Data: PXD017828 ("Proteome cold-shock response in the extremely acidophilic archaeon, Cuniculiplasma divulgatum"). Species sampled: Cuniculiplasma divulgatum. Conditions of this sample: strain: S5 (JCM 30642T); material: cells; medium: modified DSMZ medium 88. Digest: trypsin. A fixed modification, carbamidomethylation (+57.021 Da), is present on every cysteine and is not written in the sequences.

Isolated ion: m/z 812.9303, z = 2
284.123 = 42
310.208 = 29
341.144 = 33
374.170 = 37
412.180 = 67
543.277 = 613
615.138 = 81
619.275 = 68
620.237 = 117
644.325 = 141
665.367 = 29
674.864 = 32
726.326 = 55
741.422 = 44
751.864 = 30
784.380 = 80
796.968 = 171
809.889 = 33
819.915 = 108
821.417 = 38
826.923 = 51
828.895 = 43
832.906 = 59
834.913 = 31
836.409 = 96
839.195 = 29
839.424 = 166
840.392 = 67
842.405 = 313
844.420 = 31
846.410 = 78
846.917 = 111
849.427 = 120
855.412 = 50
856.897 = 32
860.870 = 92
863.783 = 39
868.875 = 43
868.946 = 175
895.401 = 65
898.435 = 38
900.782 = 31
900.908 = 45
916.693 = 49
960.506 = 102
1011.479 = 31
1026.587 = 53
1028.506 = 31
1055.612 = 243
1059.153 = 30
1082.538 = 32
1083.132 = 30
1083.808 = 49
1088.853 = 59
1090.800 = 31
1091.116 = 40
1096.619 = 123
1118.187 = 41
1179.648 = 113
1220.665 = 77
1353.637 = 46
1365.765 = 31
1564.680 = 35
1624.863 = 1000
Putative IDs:
1. YLQFIAQEIISDGK 60%
Observed mass: 1623.846 Da
Fragment ions: y9 = 960.506, y11 +FI = 1220.665, y12²⁺ +Q = 674.864, b5 = 665.367, p = 1624.863